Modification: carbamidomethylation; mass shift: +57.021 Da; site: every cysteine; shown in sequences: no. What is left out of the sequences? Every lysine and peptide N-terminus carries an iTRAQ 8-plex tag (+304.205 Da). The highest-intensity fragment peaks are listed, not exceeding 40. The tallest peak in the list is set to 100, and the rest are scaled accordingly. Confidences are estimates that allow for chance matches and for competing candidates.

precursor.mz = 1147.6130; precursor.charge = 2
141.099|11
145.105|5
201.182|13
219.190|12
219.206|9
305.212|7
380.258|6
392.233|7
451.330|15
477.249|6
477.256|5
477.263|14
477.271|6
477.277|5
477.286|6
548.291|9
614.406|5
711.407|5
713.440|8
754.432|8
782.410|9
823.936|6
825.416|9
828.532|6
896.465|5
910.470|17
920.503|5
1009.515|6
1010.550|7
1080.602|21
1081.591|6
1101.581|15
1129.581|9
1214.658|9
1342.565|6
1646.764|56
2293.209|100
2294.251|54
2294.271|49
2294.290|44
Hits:
  GN[Deamidated]AYAQVAIGTDDVYK (85%)
Chemical formula: C88[13C]14H160N24[15N]2O33
Intensity explained: 16%
Backbone bonds with an ion: 8 of 15
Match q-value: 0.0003
Source protein: Lactoylglutathione lyase (Ahy_A04g021207, A0A445DJL0)
Protein positions: 218-233
Protein's organism: Arachis hypogaea
Measured neutral mass: 2293.211 Da
Residues whose order the peaks leave open: G1-N2, Y4-A5, G10-D13, V14-K16
Ions assigned: 305.212 [tag ion], 477.263 [b2], 548.291 [b3], 713.440 [y3], 782.410 [b5], 910.470 [b6], 1009.515 [b7], 1101.581 [y7], 1214.658 [y8]

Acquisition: Organism(s): Arachis hypogaea. Experimental condition: run type: fraction series; material: shell; extract: high-pH reversed-phase peptide fraction; itraq channels: mixed treatment conditions. The enzyme used for digestion was trypsin. The instrument was TripleTOF 5600.